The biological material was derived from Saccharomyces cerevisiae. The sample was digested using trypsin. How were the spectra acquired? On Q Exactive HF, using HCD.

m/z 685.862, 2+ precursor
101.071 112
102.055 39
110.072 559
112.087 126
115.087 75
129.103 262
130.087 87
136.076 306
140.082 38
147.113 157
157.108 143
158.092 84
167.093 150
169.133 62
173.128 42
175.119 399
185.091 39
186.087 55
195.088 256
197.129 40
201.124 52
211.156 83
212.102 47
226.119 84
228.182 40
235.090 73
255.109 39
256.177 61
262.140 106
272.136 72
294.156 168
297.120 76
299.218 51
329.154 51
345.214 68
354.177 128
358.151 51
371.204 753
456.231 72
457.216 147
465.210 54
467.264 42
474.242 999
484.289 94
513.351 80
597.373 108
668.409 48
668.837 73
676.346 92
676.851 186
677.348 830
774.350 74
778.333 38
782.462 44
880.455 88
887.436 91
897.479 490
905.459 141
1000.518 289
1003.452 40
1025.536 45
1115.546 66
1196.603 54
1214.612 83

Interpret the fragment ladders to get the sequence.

The precursor is at m/z 685.862, its charge is 2+, and its neutral mass is 1369.709 Da.

y fragments, read from the C-terminus, starting with one water and one proton (19.018):
y1 175.119: +156.101 = R
y? 474.242: +299.123 = a stretch of undetermined residues
y? 774.350: +300.108 = possibly H + Y, or N + W (order not shown)
y? 887.436: +113.086 = L/I
y? 1000.518: +113.082 = L/I
y? 1115.546: +115.028 = D
y? 1214.612: +99.066 = V
MH+ exceeds the last y ion by 156.10, corresponding to R

b series (read from the N-terminus; start 1.007, a proton):
b2 256.177: +255.170 = possibly R + V (order not shown)
b3 371.204: +115.027 = D
b4 484.289: +113.085 = L/I
b5 597.373: +113.084 = L/I
b6 668.409: +71.036 = A
b8 897.479: +229.070 = possibly D + N (order not shown)
b9 1025.536: +128.057 = Q
b11 1196.603: +171.067 = possibly G + N (order not shown)
From the final b ion to the full peptide (MH+, water subtracted): 156.10 = R

These singly charged ions give only part of the sequence: RVDLLA(229.070 Da)Q(171.067 Da)R. L = Leu or Ile.

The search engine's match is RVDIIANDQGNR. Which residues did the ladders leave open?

ND accounts for the 229.070 gap (calc. 229.070).
GN accounts for the 171.067 gap (calc. 171.064).
Whole peptide: calculated 1369.706 Da, measured 1369.709.

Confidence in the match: near certain
Peak assignments: y4 at 474.242 | parent-NH3^2 at 677.348 | b3 at 371.204 | b8 at 897.479 | y1 at 175.119 | y9 at 1000.518 | parent-H2O^2 at 676.851 | y4-NH3 at 457.216 | y1-H2O at 157.108 | b3-NH3 at 354.177 | immonium R-NH3 at 112.087 | immonium Q at 101.071 | b5 at 597.373 | b4 at 484.289 | y8 at 887.436 | b8-NH3 at 880.455 | y1-NH3 at 158.092 | y11 at 1214.612 | y7 at 774.350 | y4-H2O at 456.231 | y2-NH3 at 272.136 | y10 at 1115.546 | b2 at 256.177 | internal AN at 186.087 | b11 at 1196.603 | y3-NH3 at 329.154 | b6 at 668.409 | b9 at 1025.536 | b4-NH3 at 467.264 | a2 at 228.182